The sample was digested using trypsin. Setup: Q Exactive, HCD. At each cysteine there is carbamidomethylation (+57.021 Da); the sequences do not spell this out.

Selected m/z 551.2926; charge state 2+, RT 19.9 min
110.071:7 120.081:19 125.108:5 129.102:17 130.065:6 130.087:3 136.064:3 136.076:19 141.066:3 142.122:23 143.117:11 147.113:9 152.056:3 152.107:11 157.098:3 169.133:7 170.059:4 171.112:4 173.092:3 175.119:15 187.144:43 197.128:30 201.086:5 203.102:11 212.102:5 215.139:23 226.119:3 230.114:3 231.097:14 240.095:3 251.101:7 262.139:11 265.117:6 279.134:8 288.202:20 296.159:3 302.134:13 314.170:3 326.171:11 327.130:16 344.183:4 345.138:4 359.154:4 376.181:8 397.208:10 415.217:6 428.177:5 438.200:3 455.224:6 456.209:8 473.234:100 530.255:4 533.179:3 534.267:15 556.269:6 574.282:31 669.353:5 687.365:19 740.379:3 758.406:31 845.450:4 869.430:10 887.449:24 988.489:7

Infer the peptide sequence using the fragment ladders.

The neutral mass of the precursor (m/z 551.2926, 2+) is 1100.571 Da.

The y-ion series, read from the C-terminus, with a start of 19.018 (water plus a proton):
y1 147.113: +128.095 = K
y2 262.139: +115.026 = D
y3 376.181: +114.042 = N
y4 473.234: +97.053 = P
y5 574.282: +101.048 = T
y6 687.365: +113.083 = L/I
y7 758.406: +71.041 = A
y8 887.449: +129.043 = E
y9 988.489: +101.040 = T
Last y ion to whole peptide (MH+): 113.09 = L/I

b series, N-terminal end first, starting from the mass of a proton (1.007):
b2 215.139: +214.132 = perhaps L/I + T (order unknown)
b3 344.183: +129.044 = E
b4 415.217: +71.034 = A

Sequence matched: LTEALTPNDK (theoretical mass 1100.571 Da). The steps do not tell L from I, so the letters chosen there are not shown by the ladders.

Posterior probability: 99%
Peak identities: 129.10 = y1-H2O | 130.09 = y1-NH3 | 147.11 = y1 | 173.09 = internal EA-CO | 187.14 = a2 | 197.13 = b2-H2O | 201.09 = internal EA | 203.10 = internal TE-CO | 212.10 = internal PN | 215.14 = b2 | 231.10 = internal TE | 262.14 = y2 | 279.13 = y5-NH3 2+ | 296.16 = internal EAL-H2O | 302.13 = internal TEA | 314.17 = internal EAL | 326.17 = b3-H2O | 327.13 = internal PND | 344.18 = b3 | 359.15 = y3-NH3 | 376.18 = y3 | 397.21 = b4-H2O | 415.22 = b4 | 428.18 = internal TPND | 455.22 = y4-H2O | 456.21 = y4-NH3 | 473.23 = y4 | 556.27 = y5-H2O | 574.28 = y5 | 669.35 = y6-H2O | 687.37 = y6 | 758.41 = y7 | 869.43 = y8-H2O | 887.45 = y8 | 988.49 = y9